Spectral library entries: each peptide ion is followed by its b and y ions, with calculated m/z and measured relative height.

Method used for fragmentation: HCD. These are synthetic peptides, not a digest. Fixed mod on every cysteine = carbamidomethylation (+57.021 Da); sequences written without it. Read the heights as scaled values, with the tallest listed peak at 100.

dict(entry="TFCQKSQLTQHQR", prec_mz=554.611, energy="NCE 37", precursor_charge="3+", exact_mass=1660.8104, m_z=[175.119, 220.622, 249.123, 303.178, 335.175, 440.236, 499.262, 563.310, 568.295, 627.339, 669.343, 707.354, 780.889, 782.427, 910.485, 997.517, 1125.612], I=[32, 5, 24, 37, 5, 68, 7, 41, 56, 5, 100, 74, 5, 42, 40, 98, 31], ann=["y1+", "y3++", "b2+", "y2+", "y5++", "y3+", "y8++", "y9++", "y4+", "y10++", "y5+", "y11++", "y12++", "y6+", "y7+", "y8+", "y9+"])

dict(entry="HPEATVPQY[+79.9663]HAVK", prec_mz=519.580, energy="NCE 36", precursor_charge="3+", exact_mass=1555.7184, m_z=[147.113, 235.119, 246.181, 268.627, 317.218, 349.157, 364.162, 413.186, 435.199, 454.277, 461.713, 536.246, 620.761, 635.315, 697.307, 825.365, 922.418, 1021.487, 1193.571], I=[34, 61, 11, 1, 7, 1, 7, 1, 26, 18, 95, 57, 2, 27, 37, 17, 100, 4, 2], ann=["y1+", "b2+", "y2+", "b5++", "y3+", "y5++", "b3+", "y6++", "b4+", "y4+", "y7++", "b5+", "b10++", "b6+", "y5+", "y6+", "y7+", "y8+", "y10+"])

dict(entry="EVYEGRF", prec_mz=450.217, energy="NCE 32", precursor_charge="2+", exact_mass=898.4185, m_z=[166.086, 229.118, 322.187, 336.161, 379.209, 508.251, 671.315, 770.383], I=[2, 7, 2, 7, 72, 76, 100, 3], ann=["y1+", "b2+", "y2+", "y5++", "y3+", "y4+", "y5+", "y6+"])

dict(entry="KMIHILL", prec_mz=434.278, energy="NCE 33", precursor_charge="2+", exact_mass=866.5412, m_z=[132.102, 245.186, 255.646, 260.143, 312.189, 368.731, 373.227, 495.329, 510.286, 623.370, 736.454, 739.453], I=[10, 27, 11, 1, 15, 10, 6, 3, 100, 59, 6, 4], ann=["y1+", "y2+", "b4++", "b2+", "b5++", "b6++", "b3+", "y4+", "b4+", "b5+", "b6+", "y6+"])

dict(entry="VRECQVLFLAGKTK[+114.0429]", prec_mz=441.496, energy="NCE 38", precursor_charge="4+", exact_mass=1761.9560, m_z=[183.111, 245.653, 256.177, 261.156, 273.129, 337.158, 362.203, 385.219, 386.692, 460.255, 490.298, 545.250, 547.320, 618.357, 673.309, 731.441, 772.377, 878.509, 885.461, 1032.530], I=[12, 2, 17, 76, 7, 13, 65, 23, 3, 3, 49, 50, 51, 92, 100, 33, 34, 8, 12, 3], ann=["y4+++", "y3++", "b2+", "y1+", "b4++", "b5++", "y2+", "b3+", "b6++", "y11+++", "y3+", "b4+", "y4+", "y5+", "b5+", "y6+", "b6+", "y7+", "b7+", "b8+"])

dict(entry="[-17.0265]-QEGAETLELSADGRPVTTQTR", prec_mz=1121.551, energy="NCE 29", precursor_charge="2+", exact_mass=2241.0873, m_z=[175.119, 276.167, 369.140, 404.225, 498.183, 565.799, 599.231, 601.318, 606.321, 644.834, 701.376, 712.315, 765.897, 802.442, 822.439, 841.357, 872.963, 954.441, 1001.514, 1015.564, 1440.660], I=[44, 12, 25, 6, 19, 12, 31, 19, 6, 12, 100, 12, 12, 81, 12, 31, 56, 12, 69, 81, 37], ann=["y1+", "y2+", "b4+", "y3+", "b5+", "y10++", "b6+", "y11++", "y5+", "y12++", "y13++", "b7+", "y14++", "y7+", "y15++", "b8+", "y16++", "b9+", "y19++", "y9+", "b14+"])

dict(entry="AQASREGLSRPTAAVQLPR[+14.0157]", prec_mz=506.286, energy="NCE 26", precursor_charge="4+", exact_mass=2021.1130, m_z=[200.103, 286.187, 399.271, 527.330, 584.667, 605.357, 608.346, 651.033, 663.350, 698.868, 748.402, 812.432], I=[7, 4, 5, 8, 10, 1, 100, 11, 4, 19, 8, 4], ann=["b2+", "y2+", "y3+", "y4+", "y16+++", "y11++", "y17+++", "y18+++", "b13++", "b14++", "b15++", "b16++"])

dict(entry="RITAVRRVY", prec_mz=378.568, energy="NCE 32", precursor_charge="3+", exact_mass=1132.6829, m_z=[182.081, 186.124, 270.192, 281.150, 297.180, 346.714, 349.227, 371.240, 427.278, 432.756, 437.251, 442.277, 476.812, 489.298, 541.346, 697.447, 864.505, 977.589], I=[42, 1, 42, 6, 2, 5, 24, 63, 25, 59, 24, 100, 2, 81, 12, 3, 2, 1], ann=["y1+", "b3++", "b2+", "y2+", "y4++", "y5++", "b6++", "b3+", "b7++", "y7++", "y3+", "b4+", "b8++", "y8++", "b5+", "b6+", "y7+", "y8+"])

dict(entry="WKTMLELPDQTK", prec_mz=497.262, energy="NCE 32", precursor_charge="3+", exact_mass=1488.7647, m_z=[248.160, 294.653, 315.182, 351.195, 376.219, 395.202, 416.229, 491.246, 547.270, 588.299, 660.354, 701.383, 789.396, 830.425, 902.480], I=[4, 35, 3, 2, 7, 2, 1, 14, 4, 100, 5, 10, 17, 3, 2], ann=["y2+", "y5++", "b2+", "y6++", "y3+", "b6++", "b3+", "y4+", "b4+", "y5+", "b5+", "y6+", "b6+", "y7+", "b7+"])

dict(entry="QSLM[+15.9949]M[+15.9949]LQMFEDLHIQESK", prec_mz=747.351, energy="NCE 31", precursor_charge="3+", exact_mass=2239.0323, m_z=[147.113, 216.098, 234.145, 329.182, 363.187, 371.198, 427.740, 476.217, 485.254, 491.246, 549.775, 604.330, 623.309, 688.829, 736.337, 741.389, 752.859, 809.401, 854.473, 864.395, 875.404, 882.918, 956.436, 969.500, 995.436, 1098.543, 1245.611, 1376.651], I=[42, 25, 100, 12, 30, 32, 36, 5, 14, 56, 17, 66, 24, 38, 23, 100, 20, 22, 35, 16, 8, 18, 17, 43, 15, 47, 50, 23], ann=["y1+", "b2+", "y2+", "b3+", "y3+", "y6++", "y7++", "b4+", "y8++", "y4+", "y9++", "y5+", "y10++", "y11++", "b6+", "y6+", "y12++", "y13++", "y7+", "b7+", "b14++", "y14++", "y15++", "y8+", "b8+", "y9+", "y10+", "y11+"])

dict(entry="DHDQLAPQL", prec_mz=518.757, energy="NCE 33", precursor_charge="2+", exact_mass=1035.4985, m_z=[132.102, 253.093, 260.160, 305.135, 340.654, 357.213, 368.120, 389.180, 428.250, 496.179, 609.263, 680.300, 777.353, 905.411], I=[14, 27, 12, 2, 4, 58, 24, 1, 2, 68, 77, 100, 4, 4], ann=["y1+", "b2+", "y2+", "b5++", "b6++", "y3+", "b3+", "b7++", "y4+", "b4+", "b5+", "b6+", "b7+", "b8+"])

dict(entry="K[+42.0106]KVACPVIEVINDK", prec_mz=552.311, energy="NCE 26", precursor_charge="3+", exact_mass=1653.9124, m_z=[147.113, 262.140, 315.176, 363.702, 376.183, 398.276, 413.236, 415.735, 469.313, 469.778, 489.267, 513.795, 534.299, 588.335, 629.344, 717.378, 825.465, 830.462, 929.530, 938.549, 1026.583], I=[2, 1, 14, 37, 12, 2, 40, 11, 4, 13, 18, 16, 7, 26, 43, 65, 38, 100, 2, 4, 8], ann=["y1+", "y2+", "b5++", "b6++", "y3+", "b3+", "b7++", "y7++", "b4+", "b8++", "y4+", "y9++", "b9++", "y5+", "b5+", "y6+", "b7+", "y7+", "y8+", "b8+", "y9+"])